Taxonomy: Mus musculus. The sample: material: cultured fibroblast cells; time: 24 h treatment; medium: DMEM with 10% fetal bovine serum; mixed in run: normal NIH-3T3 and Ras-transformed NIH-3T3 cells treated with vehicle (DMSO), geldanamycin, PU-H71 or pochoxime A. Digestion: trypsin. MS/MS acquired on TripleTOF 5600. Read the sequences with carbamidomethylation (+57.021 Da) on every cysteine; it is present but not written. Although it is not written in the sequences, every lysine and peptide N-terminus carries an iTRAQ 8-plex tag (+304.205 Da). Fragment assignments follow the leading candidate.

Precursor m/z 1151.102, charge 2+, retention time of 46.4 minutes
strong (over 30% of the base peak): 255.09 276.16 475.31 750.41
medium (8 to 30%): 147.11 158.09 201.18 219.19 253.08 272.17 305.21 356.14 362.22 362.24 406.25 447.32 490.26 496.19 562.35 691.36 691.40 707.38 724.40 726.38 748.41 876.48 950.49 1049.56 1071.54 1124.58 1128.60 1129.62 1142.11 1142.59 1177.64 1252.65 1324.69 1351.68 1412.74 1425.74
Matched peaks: y2 (276.16); b1 (362.24); a2 (447.32); b2 (475.31); y4 (490.26); b3 (562.35); b4 (691.40); b5 (748.41); y6 (750.41); b6 (876.48); y8 (950.49); y9 (1049.56); b8 (1124.58); precursor-H2O++ (1142.11); precursor-NH3++ (1142.59); y10 (1177.64); b9 (1252.65); y11 (1324.69); y12 (1425.74)
Interpretation: GLSEGQTFQVAEFIVDTR (prob. 99%)
Modifications: only the fixed ones
Chemical formula: C95[13C]7H161N26[15N]O33
Theoretical neutral mass: 2300.1955 Da
Explained intensity: 55%
Bonds covered: 13 of 17
From protein: Filamin-C (Flnc, Q8VHX6)
Location: 2051-2068
Organism: Mus musculus
Stretches of unproven order: A11-E12, F13-I14, V15-D16, T17-R18